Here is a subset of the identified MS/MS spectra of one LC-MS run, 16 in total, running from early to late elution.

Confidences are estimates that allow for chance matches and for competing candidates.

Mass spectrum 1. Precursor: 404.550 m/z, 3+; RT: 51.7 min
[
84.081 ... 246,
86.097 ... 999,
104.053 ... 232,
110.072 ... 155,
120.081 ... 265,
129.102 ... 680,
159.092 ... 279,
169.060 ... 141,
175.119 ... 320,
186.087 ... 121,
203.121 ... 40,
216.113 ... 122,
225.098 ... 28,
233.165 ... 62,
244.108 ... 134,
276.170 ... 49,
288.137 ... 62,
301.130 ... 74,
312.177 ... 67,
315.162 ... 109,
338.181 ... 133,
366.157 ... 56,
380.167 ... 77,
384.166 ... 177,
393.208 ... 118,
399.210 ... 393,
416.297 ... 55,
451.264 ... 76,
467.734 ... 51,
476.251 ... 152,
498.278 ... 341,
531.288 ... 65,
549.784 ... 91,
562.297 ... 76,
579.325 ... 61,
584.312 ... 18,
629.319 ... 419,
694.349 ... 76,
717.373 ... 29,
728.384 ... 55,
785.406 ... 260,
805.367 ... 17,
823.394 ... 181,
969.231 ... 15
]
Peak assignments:
imm(K-NH3)	84.08
imm(L/I)	86.10
imm(F)	120.08
y(1)	175.12
a(2)	233.17
y(2)	338.18
y(3)	451.26
y(7)-NH3²⁺	467.73
y(7)²⁺	476.25
y(8)²⁺	549.78
y(4)-NH3	562.30
y(4)	579.33
y(5)	694.35
y(6)	823.39
Assignment: LFKEDQIYR
Match confidence: secure, 99%
Other candidates: n/a
Share of listed intensity explained: 39%
Bonds covered: 8 of 8
Protein match: Glucose-6-phosphate 1-dehydrogenase (gspd-1, Q27464)
Position in protein: 196-204
Probably mixed in: ANGWGVMVSHR (3+, m/z 405.20): b(2) 186.09, y(2) 312.18, y(3) 399.21, y(4) 498.28, y(5) 629.32, y(6) 728.38, y(7) 785.41

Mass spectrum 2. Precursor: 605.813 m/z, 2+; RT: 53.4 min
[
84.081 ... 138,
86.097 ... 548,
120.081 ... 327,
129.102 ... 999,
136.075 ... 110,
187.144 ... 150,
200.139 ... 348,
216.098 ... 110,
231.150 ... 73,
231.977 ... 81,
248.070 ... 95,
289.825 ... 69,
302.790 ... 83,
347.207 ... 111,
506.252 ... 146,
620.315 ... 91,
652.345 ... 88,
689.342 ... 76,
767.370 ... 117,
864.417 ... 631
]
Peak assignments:
imm(K-NH3)	84.08
imm(L/I)	86.10
imm(F)	120.08
imm(Y)	136.08
b(2)	200.14
b(3)	347.21
y(9)²⁺	506.25
y(6)	652.35
y(7)	767.37
y(8)	864.42
Assignment: AKFPDGIYGSR
Match confidence: probable, 90%
Other candidates: n/a
Share of listed intensity explained: 58%
Bonds covered: 4 of 10
Protein match: Xaa-Pro aminopeptidase app-1 (app-1, O44750)
Position in protein: 455-465

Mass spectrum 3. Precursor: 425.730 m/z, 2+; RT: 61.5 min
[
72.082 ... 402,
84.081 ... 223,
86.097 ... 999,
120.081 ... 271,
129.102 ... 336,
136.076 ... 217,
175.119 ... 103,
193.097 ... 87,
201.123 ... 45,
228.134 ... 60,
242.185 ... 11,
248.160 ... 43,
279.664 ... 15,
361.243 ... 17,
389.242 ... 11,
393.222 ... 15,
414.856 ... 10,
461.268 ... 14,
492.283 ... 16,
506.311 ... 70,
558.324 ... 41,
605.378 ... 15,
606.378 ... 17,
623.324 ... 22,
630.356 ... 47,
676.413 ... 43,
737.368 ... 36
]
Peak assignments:
imm(K-NH3)	84.08
imm(L/I)	86.10
y(1)-H2O	129.10
b(2)	228.13
y(2)	248.16
y(3)	361.24
y(4)	492.28
y(5)	623.32
y(6)	737.37
Assignment: LNMMLTK
Match confidence: secure, 99%
Other candidates: n/a
Share of listed intensity explained: 55%
Bonds covered: 5 of 6
Protein match: Probable dynactin subunit 2 (dnc-2, Q09248)
Position in protein: 213-219
Probably mixed in: ATAVLFAR (2+, m/z 424.75): y(1) 175.12, y(3) 393.22, y(4) 506.31, y(5) 605.38, y(6) 676.41

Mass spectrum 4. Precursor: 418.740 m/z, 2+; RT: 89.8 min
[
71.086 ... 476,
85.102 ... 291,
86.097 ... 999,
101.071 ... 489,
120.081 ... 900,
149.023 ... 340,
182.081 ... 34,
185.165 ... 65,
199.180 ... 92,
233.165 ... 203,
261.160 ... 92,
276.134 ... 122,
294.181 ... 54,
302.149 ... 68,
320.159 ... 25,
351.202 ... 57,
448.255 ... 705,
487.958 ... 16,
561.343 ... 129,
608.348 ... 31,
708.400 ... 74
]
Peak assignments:
imm(L/I)	86.10
a(2)	101.07
imm(F)	120.08
int(FL-CO)	233.17
int(FL)	261.16
b(3)	276.13
y(2)	294.18
int(PGF)	302.15
y(3)	351.20
y(4)	448.26
y(5)	561.34
y(6)	708.40
Assignment: GAFLPGFK
Match confidence: probable, 90%
Other candidates: n/a
Share of listed intensity explained: 74%
Bonds covered: 5 of 7
Protein match: 4-hydroxyphenylpyruvate dioxygenase (hpd-1, Q22633)
Position in protein: 153-160

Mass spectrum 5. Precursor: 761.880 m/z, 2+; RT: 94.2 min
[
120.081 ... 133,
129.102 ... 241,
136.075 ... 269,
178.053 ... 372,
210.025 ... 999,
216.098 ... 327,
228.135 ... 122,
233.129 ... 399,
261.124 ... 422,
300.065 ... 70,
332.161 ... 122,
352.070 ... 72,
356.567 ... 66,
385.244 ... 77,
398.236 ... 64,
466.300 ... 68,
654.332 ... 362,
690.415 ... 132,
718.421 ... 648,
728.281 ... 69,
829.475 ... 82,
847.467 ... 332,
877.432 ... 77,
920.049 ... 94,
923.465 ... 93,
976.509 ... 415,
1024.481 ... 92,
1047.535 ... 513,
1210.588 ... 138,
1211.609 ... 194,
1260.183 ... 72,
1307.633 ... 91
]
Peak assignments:
imm(Y)	136.08
b(2)	216.10
int(PY-CO)	233.13
int(PY)	261.12
int(PYA)	332.16
y(11)²⁺	654.33
y(6)	718.42
y(7)	847.47
y(8)	976.51
y(9)	1047.54
y(10)	1210.59
Assignment: TNPYAEEPVYARL
Match confidence: secure, 99%
Other candidates: n/a
Share of listed intensity explained: 55%
Bonds covered: 6 of 12
Protein match: NADH-ubiquinone oxidoreductase 75 kDa subunit, mitochondrial (nuo-5, Q9N4Y8)
Position in protein: 717-729

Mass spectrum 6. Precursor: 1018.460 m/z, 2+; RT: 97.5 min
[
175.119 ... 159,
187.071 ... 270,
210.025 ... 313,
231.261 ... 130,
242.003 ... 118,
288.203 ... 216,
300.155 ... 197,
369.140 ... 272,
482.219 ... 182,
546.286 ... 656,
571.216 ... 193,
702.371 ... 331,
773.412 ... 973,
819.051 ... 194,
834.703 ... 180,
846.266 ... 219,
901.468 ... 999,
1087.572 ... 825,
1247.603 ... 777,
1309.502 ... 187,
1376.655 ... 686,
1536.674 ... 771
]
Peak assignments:
y(1)	175.12
int(GE)	187.07
y(2)	288.20
int(GEL)	300.16
b(4)-H2O	369.14
b(5)-H2O	482.22
y(4)	546.29
y(6)	702.37
y(7)	773.41
y(8)	901.47
y(10)	1087.57
y(11)	1247.60
y(12)	1376.66
y(13)	1536.67
Assignment: EAGELC(cam)EC(cam)SVQAGVEELR
Match confidence: secure, 99%
Other candidates: n/a
Share of listed intensity explained: 83%
Bonds covered: 10 of 17
Protein match: DUF19 domain-containing protein (C39E9.8, Q7JLS6)
Position in protein: 209-226

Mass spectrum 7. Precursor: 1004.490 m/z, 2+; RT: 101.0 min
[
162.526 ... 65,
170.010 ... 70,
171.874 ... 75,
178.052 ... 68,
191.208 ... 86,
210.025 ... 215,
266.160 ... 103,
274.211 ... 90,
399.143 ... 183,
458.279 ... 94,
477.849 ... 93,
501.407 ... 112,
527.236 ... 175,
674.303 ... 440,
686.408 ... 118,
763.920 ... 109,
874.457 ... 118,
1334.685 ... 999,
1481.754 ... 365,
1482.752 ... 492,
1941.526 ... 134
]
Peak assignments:
int(HK)	266.16
b(3)	399.14
b(4)	527.24
b(5)	674.30
y(6)	686.41
y(12)	1334.69
y(13)	1481.75
y(13) M+1	1482.75
Assignment: TC(cam)HKFPTGFMDVVAIER
Match confidence: probable, 90%
Other candidates: n/a
Share of listed intensity explained: 68%
Bonds covered: 4 of 16
Protein match: Small ribosomal subunit protein eS4 (rps-4, Q9N3X2)
Position in protein: 77-93

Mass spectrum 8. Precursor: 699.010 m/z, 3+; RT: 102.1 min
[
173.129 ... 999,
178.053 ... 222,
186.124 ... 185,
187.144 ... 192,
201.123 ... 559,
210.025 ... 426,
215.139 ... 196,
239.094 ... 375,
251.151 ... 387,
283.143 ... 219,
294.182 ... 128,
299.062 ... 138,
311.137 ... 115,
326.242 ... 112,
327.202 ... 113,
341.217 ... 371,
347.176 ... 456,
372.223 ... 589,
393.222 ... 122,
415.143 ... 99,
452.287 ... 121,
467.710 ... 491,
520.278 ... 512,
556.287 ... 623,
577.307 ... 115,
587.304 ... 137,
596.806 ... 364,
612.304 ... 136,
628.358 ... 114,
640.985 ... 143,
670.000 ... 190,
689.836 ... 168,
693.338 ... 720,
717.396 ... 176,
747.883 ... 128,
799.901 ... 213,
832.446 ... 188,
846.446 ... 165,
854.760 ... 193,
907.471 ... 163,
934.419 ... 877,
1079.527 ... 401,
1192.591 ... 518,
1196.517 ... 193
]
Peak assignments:
y(5)²⁺	347.18
y(3)	393.22
y(4)	556.29
y(10)²⁺	596.81
y(16)³⁺	640.99
y(5)	693.34
y(12)²⁺	717.40
y(14)²⁺	846.45
y(7)	907.47
y(9)	1079.53
y(10)	1192.59
Assignment: SSNDEELKLGDTLHYFAR
Match confidence: probable, 90%
Other candidates: n/a
Share of listed intensity explained: 30%
Bonds covered: 9 of 17
Protein match: PX domain-containing protein (snx-6, D9PTP5)
Position in protein: 356-373

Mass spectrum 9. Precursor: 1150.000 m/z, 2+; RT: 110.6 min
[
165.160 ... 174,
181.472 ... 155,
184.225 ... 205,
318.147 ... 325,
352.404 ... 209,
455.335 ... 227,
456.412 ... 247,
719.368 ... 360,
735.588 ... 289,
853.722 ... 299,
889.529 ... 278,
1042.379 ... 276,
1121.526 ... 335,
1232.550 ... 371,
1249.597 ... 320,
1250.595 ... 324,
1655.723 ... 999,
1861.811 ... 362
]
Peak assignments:
b(3)	318.15
y(6)	719.37
y(9)	1121.53
y(10)-NH3	1232.55
y(10)	1249.60
y(10) M+1	1250.60
y(13)	1655.72
Assignment: SVMYYYNEQEC(cam)ILNSETR
Match confidence: probable, 90%
Other candidates: n/a
Share of listed intensity explained: 53%
Bonds covered: 5 of 17
Protein match: NOmpA Homolog (Drosophila nompA: no mechanoreceptor potential A) (noah-1, Q8T3B7)
Position in protein: 340-357

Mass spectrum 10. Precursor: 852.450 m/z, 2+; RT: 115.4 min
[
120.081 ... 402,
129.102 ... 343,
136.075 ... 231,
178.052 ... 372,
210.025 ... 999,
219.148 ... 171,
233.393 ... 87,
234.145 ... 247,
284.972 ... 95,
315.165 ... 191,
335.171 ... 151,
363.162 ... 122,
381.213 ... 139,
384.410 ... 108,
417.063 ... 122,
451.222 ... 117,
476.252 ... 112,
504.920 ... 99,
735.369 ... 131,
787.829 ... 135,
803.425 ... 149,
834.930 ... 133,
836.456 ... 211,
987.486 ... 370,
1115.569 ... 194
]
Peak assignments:
imm(F)	120.08
y(1)-H2O	129.10
imm(Y)	136.08
y(2)	234.15
a(4)	335.17
b(4)	363.16
y(3)	381.21
b(5)	476.25
y(8)	987.49
y(9)	1115.57
Assignment: ASGFLLKNELSYFSK
Match confidence: probable, 90%
Other candidates: n/a
Share of listed intensity explained: 43%
Bonds covered: 6 of 14
Protein match: Probable phosphoglycerate kinase (pgk-1, P91427)
Position in protein: 184-198

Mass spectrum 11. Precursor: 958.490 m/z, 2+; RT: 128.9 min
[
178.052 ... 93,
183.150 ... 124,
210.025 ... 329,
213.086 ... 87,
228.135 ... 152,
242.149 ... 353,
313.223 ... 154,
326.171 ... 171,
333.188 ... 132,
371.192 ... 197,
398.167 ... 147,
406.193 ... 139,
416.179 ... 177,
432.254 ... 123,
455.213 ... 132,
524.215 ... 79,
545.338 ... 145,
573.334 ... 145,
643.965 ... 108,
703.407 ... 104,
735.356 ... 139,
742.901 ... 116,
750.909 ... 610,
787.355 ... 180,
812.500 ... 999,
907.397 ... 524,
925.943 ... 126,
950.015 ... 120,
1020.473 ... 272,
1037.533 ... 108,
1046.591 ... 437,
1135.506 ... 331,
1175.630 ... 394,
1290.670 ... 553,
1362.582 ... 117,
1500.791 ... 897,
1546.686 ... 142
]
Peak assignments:
int(PLD)	326.17
y(3)	333.19
b(5)-H2O	398.17
b(5)	416.18
y(4)	432.25
int(EPLD)	455.21
y(5)	545.34
y(14)²⁺	750.91
y(8)	812.50
y(10)	1046.59
y(11)	1175.63
y(12)	1290.67
y(14)	1500.79
Assignment: TAGGEPLDESFPAVIVASR
Match confidence: probable, 90%
Other candidates: n/a
Share of listed intensity explained: 54%
Bonds covered: 8 of 18
Protein match: dolichyl-phosphate beta-glucosyltransferase (algn-5, Q8WSL9)
Position in protein: 197-215

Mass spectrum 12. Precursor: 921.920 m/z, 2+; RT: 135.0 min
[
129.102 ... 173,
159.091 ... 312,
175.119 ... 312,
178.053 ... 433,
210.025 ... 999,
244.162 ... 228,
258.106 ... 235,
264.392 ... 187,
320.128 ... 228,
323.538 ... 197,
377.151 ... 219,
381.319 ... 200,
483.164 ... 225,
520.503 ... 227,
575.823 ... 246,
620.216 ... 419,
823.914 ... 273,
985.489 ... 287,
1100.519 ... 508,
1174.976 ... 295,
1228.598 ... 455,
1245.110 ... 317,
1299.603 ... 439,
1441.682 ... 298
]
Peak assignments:
y(1)	175.12
b(3)	258.11
y(7)	985.49
y(8)	1100.52
y(9)	1228.60
y(10)	1299.60
Assignment: DAATNAAQDFC(cam)QYLVR
Match confidence: probable, 90%
Other candidates: n/a
Share of listed intensity explained: 29%
Bonds covered: 6 of 15
Protein match: ATP-dependent RNA helicase A (rha-1, Q22307)
Position in protein: 58-73

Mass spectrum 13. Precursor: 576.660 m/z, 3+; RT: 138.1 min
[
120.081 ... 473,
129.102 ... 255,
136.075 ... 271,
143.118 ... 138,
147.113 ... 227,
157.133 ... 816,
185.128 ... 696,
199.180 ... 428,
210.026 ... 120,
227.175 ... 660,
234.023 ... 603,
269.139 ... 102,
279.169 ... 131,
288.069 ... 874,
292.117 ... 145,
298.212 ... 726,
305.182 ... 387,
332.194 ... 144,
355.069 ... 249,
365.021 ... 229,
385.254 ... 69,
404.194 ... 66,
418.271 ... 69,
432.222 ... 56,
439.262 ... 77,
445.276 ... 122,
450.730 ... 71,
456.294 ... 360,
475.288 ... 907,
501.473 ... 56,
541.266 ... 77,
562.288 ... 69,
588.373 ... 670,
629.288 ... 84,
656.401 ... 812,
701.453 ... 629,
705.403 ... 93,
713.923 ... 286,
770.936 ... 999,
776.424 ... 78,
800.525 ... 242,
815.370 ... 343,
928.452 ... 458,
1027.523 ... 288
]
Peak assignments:
y(1)-H2O	129.10
y(1)	147.11
y(3)	305.18
y(4)	418.27
y(5)	475.29
b(10)-NH3²⁺	562.29
y(6)	588.37
b(6)	629.29
y(7)	701.45
y(8)	800.53
b(7)	815.37
b(8)	928.45
b(9)	1027.52
Assignment: ADAENKWLVLIGISAK
Match confidence: secure, 99%
Other candidates: n/a
Share of listed intensity explained: 32%
Bonds covered: 9 of 15
Protein match: Probable clathrin heavy chain 1 (chc-1, P34574)
Position in protein: 156-171

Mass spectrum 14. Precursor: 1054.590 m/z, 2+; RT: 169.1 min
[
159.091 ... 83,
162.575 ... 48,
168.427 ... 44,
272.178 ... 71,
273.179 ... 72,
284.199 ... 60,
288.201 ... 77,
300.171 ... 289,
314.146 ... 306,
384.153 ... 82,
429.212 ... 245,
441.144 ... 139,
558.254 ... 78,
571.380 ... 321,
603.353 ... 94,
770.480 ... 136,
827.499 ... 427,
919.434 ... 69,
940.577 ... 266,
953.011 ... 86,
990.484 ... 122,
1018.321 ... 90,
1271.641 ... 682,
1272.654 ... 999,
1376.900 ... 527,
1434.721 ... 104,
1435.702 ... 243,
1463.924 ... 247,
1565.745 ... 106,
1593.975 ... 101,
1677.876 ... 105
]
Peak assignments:
int(LIG)	284.20
b(3)	314.15
y(5)	571.38
y(8)	770.48
y(9)	827.50
y(10)	940.58
y(14)	1376.90
y(15)	1463.92
Assignment: NAQMAESPLLLIGGAAPTLLK
Match confidence: probable, 90%
Other candidates: n/a
Share of listed intensity explained: 36%
Bonds covered: 7 of 20
Protein match: 2-hydroxyacyl-CoA lyase 2 (T26C12.1, O61856)
Position in protein: 139-159

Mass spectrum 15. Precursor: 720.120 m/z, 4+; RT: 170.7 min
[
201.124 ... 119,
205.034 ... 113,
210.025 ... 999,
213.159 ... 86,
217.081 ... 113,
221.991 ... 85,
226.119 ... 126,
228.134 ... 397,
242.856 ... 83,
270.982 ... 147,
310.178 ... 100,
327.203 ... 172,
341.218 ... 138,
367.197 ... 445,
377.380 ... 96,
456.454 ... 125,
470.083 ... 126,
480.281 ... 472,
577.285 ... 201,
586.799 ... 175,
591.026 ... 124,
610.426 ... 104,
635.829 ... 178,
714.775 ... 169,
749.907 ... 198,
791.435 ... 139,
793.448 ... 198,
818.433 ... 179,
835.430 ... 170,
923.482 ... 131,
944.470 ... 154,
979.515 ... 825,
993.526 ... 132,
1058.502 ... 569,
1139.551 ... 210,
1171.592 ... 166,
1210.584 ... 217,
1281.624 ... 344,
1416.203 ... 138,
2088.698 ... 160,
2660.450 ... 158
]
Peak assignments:
int(VL)	213.16
int(VQ)	228.13
y(2)	310.18
int(VQV)	327.20
int(LVQ)	341.22
y(3)	367.20
y(4)	480.28
b(11)-H2O²⁺	577.29
b(12)²⁺	635.83
y(7)	793.45
y(9)	979.52
b(10)	1058.50
y(10)	1139.55
b(11)	1171.59
y(11)	1210.58
y(12)	1281.62
Assignment: EALEKDEGSVLVQVVAAC(cam)GEEAILGYK
Match confidence: probable, 90%
Other candidates: n/a
Share of listed intensity explained: 53%
Bonds covered: 11 of 26
Protein match: Eukaryotic translation initiation factor 5A-1 (iff-1, P34563)
Position in protein: 130-156

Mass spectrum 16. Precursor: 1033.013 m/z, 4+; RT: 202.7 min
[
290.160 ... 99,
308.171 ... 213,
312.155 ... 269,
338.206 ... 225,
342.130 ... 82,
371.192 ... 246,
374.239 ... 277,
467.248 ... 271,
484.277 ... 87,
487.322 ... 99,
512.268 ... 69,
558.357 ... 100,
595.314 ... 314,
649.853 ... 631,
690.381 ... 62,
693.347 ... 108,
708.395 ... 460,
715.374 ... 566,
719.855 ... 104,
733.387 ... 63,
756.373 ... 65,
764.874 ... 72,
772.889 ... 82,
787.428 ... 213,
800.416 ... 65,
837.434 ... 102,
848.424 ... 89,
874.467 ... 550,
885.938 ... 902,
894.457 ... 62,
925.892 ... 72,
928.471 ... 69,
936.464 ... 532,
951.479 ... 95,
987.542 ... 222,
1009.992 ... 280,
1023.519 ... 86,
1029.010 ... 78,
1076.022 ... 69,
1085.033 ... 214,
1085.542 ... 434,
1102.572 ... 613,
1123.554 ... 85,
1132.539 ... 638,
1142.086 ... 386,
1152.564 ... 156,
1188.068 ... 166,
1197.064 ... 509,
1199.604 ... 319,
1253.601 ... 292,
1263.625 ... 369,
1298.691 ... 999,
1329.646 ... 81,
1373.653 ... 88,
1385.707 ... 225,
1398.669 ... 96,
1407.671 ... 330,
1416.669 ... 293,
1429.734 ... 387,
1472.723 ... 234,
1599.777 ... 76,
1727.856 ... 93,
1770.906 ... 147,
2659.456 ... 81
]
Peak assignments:
b(3)-H2O	290.16
b(3)	308.17
int(PVD)	312.16
int(SSPV)	371.19
y(3)	374.24
y(4)	487.32
b(10)²⁺	512.27
y(5)	558.36
y(12)²⁺	649.85
b(13)²⁺	693.35
b(14)-H2O²⁺	719.86
y(7)	787.43
y(8)	874.47
b(9)	936.46
y(9)	987.54
b(10)	1023.52
y(19)-NH3²⁺	1029.01
b(21)-H2O²⁺	1076.02
b(21)²⁺	1085.03
y(10)-NH3	1085.54
y(10)	1102.57
b(11)-H2O	1152.56
b(24)²⁺	1263.63
y(12)	1298.69
y(13)	1385.71
b(27)-NH3²⁺	1407.67
b(17)	1727.86
Assignment: GIHPTTISESFQSAAAEAEKILDEMSSPVDLSNDALLNK
Match confidence: probable, 90%
Other candidates: n/a
Share of listed intensity explained: 48%
Bonds covered: 16 of 38
Protein match: T-complex protein 1 subunit delta (cct-4, P47208)
Position in protein: 126-164

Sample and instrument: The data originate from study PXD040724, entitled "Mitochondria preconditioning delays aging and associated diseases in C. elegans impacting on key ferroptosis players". Material from Caenorhabditis elegans was analysed. Sample details: material: whole worms; extract: tryptic digest of worm lysate. Proteins were subjected to digestion with trypsin. Instrument = Q Exactive.